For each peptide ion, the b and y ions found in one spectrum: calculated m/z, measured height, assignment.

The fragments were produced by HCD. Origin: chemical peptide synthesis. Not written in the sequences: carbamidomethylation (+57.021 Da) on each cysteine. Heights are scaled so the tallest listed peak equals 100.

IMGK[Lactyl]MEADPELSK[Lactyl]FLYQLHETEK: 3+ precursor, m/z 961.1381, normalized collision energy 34
147.113 = 100 y1 / 245.132 = 29 b2 / 377.203 = 25 y3 / 506.246 = 16 y4 / 643.305 = 43 y5 /
644.302 = 18 b11++ / 754.393 = 11 y11++ / 756.389 = 27 y6 / 833.390 = 11 b7 / 884.447 = 23 y7 /
948.417 = 26 b8 / 967.499 = 24 y15++ / 1047.510 = 63 y8 / 1160.595 = 44 y9 / 1307.663 = 48 y10 /
1507.779 = 12 y11 / 1594.811 = 25 y12 / 1933.991 = 19 y15

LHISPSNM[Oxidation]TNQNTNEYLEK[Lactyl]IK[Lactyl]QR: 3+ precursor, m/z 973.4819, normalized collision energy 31
175.119 = 71 y1 / 251.150 = 59 b2 / 252.150 = 13 y3++ / 303.178 = 18 y2 / 364.234 = 48 b3 /
451.266 = 32 b4 / 503.294 = 88 y3 / 556.264 = 2 b10++ / 616.378 = 56 y4 / 620.293 = 15 b11++ /
677.314 = 16 b12++ / 749.394 = 11 b7 / 816.494 = 34 y5 / 840.434 = 2 y12++ / 945.536 = 100 y6 /
961.484 = 4 y14++ / 997.477 = 1 b9 / 1058.620 = 61 y7 / 1186.063 = 5 y18++ / 1221.684 = 23 y8 /
1239.579 = 10 b11 / 1350.726 = 7 y9 / 1464.769 = 10 y10 / 1565.817 = 2 y11 / 1807.918 = 6 y13

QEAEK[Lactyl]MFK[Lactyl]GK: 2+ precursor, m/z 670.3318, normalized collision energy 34
147.113 = 41 y1 / 204.134 = 74 y2 / 258.108 = 27 b2 / 329.146 = 12 b3 / 404.250 = 83 y3 /
441.741 = 4 y6++ / 458.188 = 5 b4 / 551.319 = 100 y4 / 682.359 = 91 y5 / 882.475 = 53 y6 /
1011.518 = 27 y7 / 1082.555 = 66 y8 / 1193.551 = 8 b9 / 1211.598 = 11 y9

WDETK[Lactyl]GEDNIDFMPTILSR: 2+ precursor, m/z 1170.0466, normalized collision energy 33
175.119 = 19 y1 / 262.151 = 13 y2 / 302.114 = 14 b2 / 375.235 = 26 y3 / 431.156 = 10 b3 /
488.319 = 9 y4 / 532.204 = 4 b4 / 686.420 = 100 y6 / 732.320 = 6 b5 / 817.460 = 28 y7 /
964.528 = 38 y8 / 1079.555 = 50 y9 / 1192.639 = 15 y10 / 1260.538 = 5 b10 / 1306.682 = 14 y11 /
1421.709 = 16 y12 / 1550.752 = 11 y13 / 1607.773 = 42 y14 / 1807.890 = 8 y15

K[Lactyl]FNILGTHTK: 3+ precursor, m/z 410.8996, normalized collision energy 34
147.113 = 5 y1 / 243.637 = 2 y4++ / 248.160 = 11 y2 / 272.148 = 2 y5++ / 348.192 = 59 b2 /
385.219 = 17 y3 / 462.235 = 100 b3 / 486.267 = 5 y4 / 543.289 = 54 y5 / 575.319 = 20 b4 /
656.373 = 15 y6 / 769.457 = 2 y7

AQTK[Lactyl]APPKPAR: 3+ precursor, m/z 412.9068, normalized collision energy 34
172.108 = 6 y3++ / 175.119 = 19 y1 / 200.103 = 14 b2 / 236.156 = 1 y4++ / 246.156 = 3 y2 /
284.682 = 13 y5++ / 333.208 = 64 y6++ / 343.209 = 55 y3 / 368.727 = 8 y7++ / 468.785 = 3 y8++ /
471.304 = 10 y4 / 501.267 = 1 b4 / 519.309 = 7 y9++ / 568.357 = 56 y5 / 665.409 = 100 y6 /
736.446 = 46 y7 / 936.562 = 4 y8

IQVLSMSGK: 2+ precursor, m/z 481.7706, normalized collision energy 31
147.113 = 62 y1 / 204.134 = 44 y2 / 242.150 = 76 b2 / 291.166 = 30 y3 / 311.665 = 5 y6++ /
341.218 = 22 b3 / 422.207 = 21 y4 / 509.239 = 35 y5 / 541.334 = 2 b5 / 622.323 = 38 y6 /
721.391 = 100 y7 / 849.450 = 16 y8

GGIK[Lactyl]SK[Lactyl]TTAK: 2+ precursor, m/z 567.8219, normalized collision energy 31
115.050 = 4 b2 / 147.113 = 27 y1 / 218.150 = 8 y2 / 228.134 = 39 b3 / 258.145 = 18 b5++ /
319.198 = 10 y3 / 420.245 = 10 y4 / 428.250 = 7 b4 / 454.258 = 15 y7++ / 510.800 = 10 y8++ /
539.311 = 6 y9++ / 620.361 = 17 y5 / 707.393 = 100 y6 / 715.398 = 8 b6 / 816.446 = 5 b7 /
907.509 = 62 y7 / 917.494 = 1 b8 / 1020.594 = 1 y8

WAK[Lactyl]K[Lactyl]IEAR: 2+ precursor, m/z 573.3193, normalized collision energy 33
175.119 = 20 y1 / 246.156 = 35 y2 / 258.124 = 10 b2 / 344.703 = 1 y5++ / 375.199 = 21 y3 /
444.761 = 17 y6++ / 458.240 = 19 b3 / 480.280 = 3 y7++ / 488.283 = 38 y4 / 658.356 = 2 b4 /
688.399 = 71 y5 / 888.515 = 100 y6 / 959.552 = 100 y7

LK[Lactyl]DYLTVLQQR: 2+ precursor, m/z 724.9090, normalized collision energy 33
175.119 = 49 y1 / 303.178 = 8 y2 / 314.207 = 33 b2 / 429.234 = 25 b3 / 431.236 = 14 y3 /
544.320 = 20 y4 / 643.389 = 21 y5 / 744.436 = 52 y6 / 857.520 = 31 y7 / 1020.584 = 33 y8 /
1135.611 = 100 y9 / 1335.727 = 9 y10

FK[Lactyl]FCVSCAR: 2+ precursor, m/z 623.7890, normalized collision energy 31
175.119 = 53 y1 / 246.156 = 8 y2 / 348.192 = 100 b2 / 493.219 = 3 y4 / 495.260 = 13 b3 /
501.215 = 1 b7++ / 899.386 = 2 y7